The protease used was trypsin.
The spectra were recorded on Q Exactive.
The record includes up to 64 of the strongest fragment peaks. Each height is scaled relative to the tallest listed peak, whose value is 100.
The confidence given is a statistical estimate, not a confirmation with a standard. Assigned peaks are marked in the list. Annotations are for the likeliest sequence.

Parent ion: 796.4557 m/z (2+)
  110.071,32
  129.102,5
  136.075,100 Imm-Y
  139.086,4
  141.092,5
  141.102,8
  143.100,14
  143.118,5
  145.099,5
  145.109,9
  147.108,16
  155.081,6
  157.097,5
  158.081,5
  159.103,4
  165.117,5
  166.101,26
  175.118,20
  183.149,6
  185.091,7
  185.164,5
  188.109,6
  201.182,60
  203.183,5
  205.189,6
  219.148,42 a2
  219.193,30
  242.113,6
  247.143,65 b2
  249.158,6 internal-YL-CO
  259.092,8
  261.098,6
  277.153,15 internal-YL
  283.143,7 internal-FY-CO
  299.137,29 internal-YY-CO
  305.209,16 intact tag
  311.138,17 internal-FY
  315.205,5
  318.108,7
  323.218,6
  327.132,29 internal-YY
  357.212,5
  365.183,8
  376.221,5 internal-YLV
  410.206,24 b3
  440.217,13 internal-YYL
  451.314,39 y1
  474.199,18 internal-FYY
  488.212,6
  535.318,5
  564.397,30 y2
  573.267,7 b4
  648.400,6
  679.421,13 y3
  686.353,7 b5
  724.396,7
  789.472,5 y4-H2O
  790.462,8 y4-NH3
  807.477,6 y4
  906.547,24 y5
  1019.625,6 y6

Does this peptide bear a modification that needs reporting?
Yes. Present: an iTRAQ 8-plex tag on K10.

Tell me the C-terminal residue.
Lysine, i.e. K.

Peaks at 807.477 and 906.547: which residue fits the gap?
The residue mass of valine (V) is 99.068, which matches the gap of 99.070.

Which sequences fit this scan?
VFYYLVQDLK[+304.2054]
Match confidence: firm

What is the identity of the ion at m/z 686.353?
Assignment for m/z 686.353: b5, i.e. the first 5 residues (VFYYL), charge 1+.

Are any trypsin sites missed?
No missed cleavages.

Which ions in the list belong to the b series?
b2, b3, b4 and b5.

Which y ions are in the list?
y1, y2, y3, y4, y5 and y6.